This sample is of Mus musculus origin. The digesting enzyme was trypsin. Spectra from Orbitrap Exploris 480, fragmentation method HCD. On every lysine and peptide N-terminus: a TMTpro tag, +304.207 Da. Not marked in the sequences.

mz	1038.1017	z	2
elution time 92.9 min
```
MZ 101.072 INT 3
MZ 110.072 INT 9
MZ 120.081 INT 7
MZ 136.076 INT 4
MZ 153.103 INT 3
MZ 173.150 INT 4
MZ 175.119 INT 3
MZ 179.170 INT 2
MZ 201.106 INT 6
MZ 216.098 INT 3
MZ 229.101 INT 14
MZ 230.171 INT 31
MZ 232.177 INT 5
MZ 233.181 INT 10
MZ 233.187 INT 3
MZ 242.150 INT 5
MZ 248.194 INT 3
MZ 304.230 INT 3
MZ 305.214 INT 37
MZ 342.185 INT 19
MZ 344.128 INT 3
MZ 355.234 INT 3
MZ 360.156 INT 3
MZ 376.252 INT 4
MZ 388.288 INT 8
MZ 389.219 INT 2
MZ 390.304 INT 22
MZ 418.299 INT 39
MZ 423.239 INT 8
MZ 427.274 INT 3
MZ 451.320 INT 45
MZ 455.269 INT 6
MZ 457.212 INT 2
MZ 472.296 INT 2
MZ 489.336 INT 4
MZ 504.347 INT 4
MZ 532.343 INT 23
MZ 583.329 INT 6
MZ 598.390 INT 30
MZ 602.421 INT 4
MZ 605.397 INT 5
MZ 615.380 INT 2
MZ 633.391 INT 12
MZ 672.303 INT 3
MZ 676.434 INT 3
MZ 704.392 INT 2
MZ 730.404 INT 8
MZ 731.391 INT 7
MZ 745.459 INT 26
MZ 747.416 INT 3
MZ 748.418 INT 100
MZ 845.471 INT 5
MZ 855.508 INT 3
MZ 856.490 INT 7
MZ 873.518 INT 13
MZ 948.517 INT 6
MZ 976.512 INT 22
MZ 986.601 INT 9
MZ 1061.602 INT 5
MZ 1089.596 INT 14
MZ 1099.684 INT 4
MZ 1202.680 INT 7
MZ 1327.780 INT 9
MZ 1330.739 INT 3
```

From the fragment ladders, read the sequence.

The precursor appears at m/z 1038.1017 with charge 2+; its neutral mass is 2074.189 Da.

y ladder, starting at 19.018 for water plus a proton, read from the C-terminus:
y1 451.320: +432.302 = K(+304.21)
y2 598.390: +147.070 = F
y3 745.459: +147.069 = F
y4 873.518: +128.059 = Q
y5 986.601: +113.083 = L/I
y6 1099.684: +113.083 = L/I
y8 1327.780: +228.096 = a gap (could be D + L/I, or E + V, or M + P, or N + N, in either order)
MH+ minus the last y ion: 747.42 = an unassigned stretch

Reading from the N-terminal end, the b series starts at a proton (1.007):
b1 418.299: +417.292 = L/I with the terminal +304.21
b2 532.343: +114.044 = N
b3 633.391: +101.048 = T
b4 748.418: +115.027 = D
b5 845.471: +97.053 = P
b6 976.512: +131.041 = M
b7 1089.596: +113.084 = L/I
b8 1202.680: +113.084 = L/I
b9 1330.739: +128.059 = Q
From the final b ion to the full peptide (MH+, water subtracted): 726.45 = an unassigned stretch

LNTDPMLLQFFK, calculated mass 2074.178 Da, is the peptide that was matched. The mass differences alone cannot distinguish L from I.

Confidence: very high
Peak identities: 101.072: imm Q, 120.081: imm F, 201.106: int. PM-CO, 216.098: int. NT, 229.101: int. PM, 242.150: int. LQ, 305.214: cleaved tag, 342.185: int. PML, 344.128: int. DPM, 355.234: int. LLQ, 389.219: int. LQF, 390.304: a1, 418.299: b1, 451.320: y1, 455.269: int. PMLL, 457.212: int. DPML, 504.347: a2, 532.343: b2, 583.329: int. PMLLQ, 598.390: y2, 605.397: a3, 615.380: b3-H2O, 633.391: b3, 730.404: b4-H2O, 731.391: b4-NH3, 745.459: y3, 748.418: b4, 845.471: b5, 855.508: y4-H2O, 856.490: y4-NH3, 873.518: y4, 948.517: a6, 976.512: b6, 986.601: y5, 1061.602: a7, 1089.596: b7, 1099.684: y6, 1202.680: b8, 1327.780: y8, 1330.739: b9